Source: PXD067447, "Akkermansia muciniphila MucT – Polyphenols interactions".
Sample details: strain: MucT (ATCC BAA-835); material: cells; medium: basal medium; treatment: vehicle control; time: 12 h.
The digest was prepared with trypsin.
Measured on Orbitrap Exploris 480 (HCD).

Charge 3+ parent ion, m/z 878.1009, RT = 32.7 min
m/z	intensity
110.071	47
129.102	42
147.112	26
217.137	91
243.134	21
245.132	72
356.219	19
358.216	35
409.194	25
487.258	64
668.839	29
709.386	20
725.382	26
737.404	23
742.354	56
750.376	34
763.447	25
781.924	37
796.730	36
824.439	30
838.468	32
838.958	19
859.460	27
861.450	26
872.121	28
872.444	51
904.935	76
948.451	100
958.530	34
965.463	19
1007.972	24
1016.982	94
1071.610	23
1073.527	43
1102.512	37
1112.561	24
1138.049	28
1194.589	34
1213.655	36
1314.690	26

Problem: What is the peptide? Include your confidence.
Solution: {"MILELHSPLDMHLHLRDGDMMK": "99%"}

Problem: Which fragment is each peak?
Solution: 110.071 -> imm H, 129.102 -> y1-H2O, 147.112 -> y1, 217.137 -> a2, 243.134 -> int(LE), 245.132 -> b2, 356.219 -> int(ILE), 358.216 -> b3, 409.194 -> y3, 487.258 -> b4, 737.404 -> b6, 742.354 -> y12++, 796.730 -> y20+++, 824.439 -> b7, 904.935 -> y15++, 948.451 -> y16++, 965.463 -> y8, 1007.972 -> y17-H2O++, 1016.982 -> y17++, 1073.527 -> y18++, 1102.512 -> y9, 1112.561 -> b19++, 1138.049 -> y19++, 1194.589 -> y20++